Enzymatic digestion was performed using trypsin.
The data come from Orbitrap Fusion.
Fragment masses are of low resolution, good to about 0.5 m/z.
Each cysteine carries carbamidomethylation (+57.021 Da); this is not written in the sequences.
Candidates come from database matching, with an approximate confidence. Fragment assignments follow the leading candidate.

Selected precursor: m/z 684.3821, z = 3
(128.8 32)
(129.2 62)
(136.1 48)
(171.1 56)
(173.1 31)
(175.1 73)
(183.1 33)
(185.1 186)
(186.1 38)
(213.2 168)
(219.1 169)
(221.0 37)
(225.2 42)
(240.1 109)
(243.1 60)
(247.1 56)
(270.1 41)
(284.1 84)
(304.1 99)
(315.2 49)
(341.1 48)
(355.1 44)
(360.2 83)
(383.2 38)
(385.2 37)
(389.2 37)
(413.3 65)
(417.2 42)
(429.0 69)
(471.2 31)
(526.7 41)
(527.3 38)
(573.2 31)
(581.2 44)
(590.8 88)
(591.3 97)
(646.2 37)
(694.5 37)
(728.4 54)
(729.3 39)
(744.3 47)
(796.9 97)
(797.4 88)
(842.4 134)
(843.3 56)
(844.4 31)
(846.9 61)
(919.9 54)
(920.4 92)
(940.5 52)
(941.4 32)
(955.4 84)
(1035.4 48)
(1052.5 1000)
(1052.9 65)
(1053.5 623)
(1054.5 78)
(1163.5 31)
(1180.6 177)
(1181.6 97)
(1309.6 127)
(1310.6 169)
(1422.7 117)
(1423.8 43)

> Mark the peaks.
175.1	y1
304.1	y2
581.2	y4
728.4	y5
842.4	y6
955.4	y7
1052.5	y8
526.7	y8++
1180.6	y9
591.3	y9++
1309.6	y10
1422.7	y11
796.9	y13++
920.4	y15++
213.2	b2
360.2	b3
1035.4	y8-NH3
1163.5	y9-NH3
185.1	a2
136.1	Imm-Y
843.3	y6 isotope
1181.6	y9 isotope
1423.8	y11 isotope

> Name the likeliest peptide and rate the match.
- LVFVGLLEKPINFNYER, 0.99